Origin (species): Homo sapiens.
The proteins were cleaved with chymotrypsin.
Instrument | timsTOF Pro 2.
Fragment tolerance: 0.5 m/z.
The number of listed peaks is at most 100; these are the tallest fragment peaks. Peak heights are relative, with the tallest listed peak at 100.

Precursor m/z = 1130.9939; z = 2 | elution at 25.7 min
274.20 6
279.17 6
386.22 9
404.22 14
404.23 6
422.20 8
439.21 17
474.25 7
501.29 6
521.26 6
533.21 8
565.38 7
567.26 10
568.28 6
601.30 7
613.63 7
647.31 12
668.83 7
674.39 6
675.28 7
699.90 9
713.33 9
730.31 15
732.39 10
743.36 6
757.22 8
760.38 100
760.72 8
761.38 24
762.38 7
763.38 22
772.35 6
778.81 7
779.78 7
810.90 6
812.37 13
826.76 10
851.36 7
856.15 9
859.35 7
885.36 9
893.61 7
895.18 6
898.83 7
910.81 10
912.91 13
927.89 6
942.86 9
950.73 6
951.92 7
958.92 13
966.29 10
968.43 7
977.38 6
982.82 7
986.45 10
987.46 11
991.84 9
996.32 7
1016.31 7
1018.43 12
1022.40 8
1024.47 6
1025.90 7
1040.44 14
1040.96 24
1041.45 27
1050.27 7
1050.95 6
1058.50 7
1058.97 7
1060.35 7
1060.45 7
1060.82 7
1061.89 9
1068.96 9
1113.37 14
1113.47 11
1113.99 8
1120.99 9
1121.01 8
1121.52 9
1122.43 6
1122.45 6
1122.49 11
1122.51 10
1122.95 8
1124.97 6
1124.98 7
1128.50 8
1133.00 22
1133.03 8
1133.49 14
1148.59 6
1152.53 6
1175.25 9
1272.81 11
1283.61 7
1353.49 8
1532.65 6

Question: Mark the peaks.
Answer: {"b7": 760.38, "y8-H2O": 1041.45, "y3": 439.21, "y5": 730.31, "b18 2+": 1040.44, "b4": 404.22, "b6": 647.31, "a7": 732.39, "y4": 567.26, "b9": 986.45, "b4-H2O": 386.22, "y5-NH3": 713.33, "y3-NH3": 422.20, "y9-H2O": 1128.50, "y17 2+": 1058.97, "y6": 859.35, "b9-H2O": 968.43, "b7-NH3": 743.36}

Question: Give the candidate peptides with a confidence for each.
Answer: SGKMQDLPEESSLEYQQEY (very high)

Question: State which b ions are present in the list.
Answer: b4, b6, b7, b9 and b18.

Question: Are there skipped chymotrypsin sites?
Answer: 2 left uncut: after L13 and Y15.

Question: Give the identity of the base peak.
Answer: The ion at m/z 760.38 is b7, corresponding to the first 7 residues (SGKMQDL), charge 1+.

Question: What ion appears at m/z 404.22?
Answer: The peak at m/z 404.22 is the ion b4, which here means the first 4 residues (SGKM), charge 1+.